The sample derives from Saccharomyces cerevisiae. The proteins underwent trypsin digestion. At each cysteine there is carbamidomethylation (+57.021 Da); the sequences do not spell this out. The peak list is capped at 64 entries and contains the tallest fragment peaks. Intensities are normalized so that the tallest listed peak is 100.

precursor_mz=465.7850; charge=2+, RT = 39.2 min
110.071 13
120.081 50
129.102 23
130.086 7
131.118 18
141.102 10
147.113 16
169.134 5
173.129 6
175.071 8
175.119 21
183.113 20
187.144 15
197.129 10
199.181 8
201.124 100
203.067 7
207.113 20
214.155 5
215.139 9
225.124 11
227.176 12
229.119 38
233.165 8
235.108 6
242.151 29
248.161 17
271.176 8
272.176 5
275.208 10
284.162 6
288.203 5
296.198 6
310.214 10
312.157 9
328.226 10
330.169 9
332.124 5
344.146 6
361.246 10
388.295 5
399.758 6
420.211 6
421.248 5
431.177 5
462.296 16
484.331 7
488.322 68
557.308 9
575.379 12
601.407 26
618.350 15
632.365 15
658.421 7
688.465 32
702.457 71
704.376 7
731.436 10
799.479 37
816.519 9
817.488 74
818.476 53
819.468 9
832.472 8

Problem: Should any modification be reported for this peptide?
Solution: No, none to report.

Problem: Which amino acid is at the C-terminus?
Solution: Arginine, i.e. R.

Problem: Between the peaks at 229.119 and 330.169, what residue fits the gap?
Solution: Gap: 101.050 | Match: threonine (T) | Residue mass: 101.048

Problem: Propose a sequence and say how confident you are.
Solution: IDTISLLR, probability 99%

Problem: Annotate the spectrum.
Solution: 175.119 = y1+ | 187.144 = TI-CO internal | 197.129 = TI-H2O internal | 199.181 = LL-CO internal | 201.124 = a2+ | 215.139 = TI internal | 227.176 = LL internal | 229.119 = b2+ | 271.176 = y2-NH3+ | 288.203 = y2+ | 312.157 = b3-H2O+ | 330.169 = b3+ | 488.322 = y4+ | 601.407 = y5+ | 702.457 = y6+ | 799.479 = y7-H2O+ | 817.488 = y7+
Looks chimeric with: IQLLTLTK/2 at m/z 465.30, with 147.113 = y1+ | 242.151 = b2+ | 248.161 = y2+ | 361.246 = y3+ | 462.296 = y4+ | 575.379 = y5+ | 688.465 = y6+ | 816.519 = y7+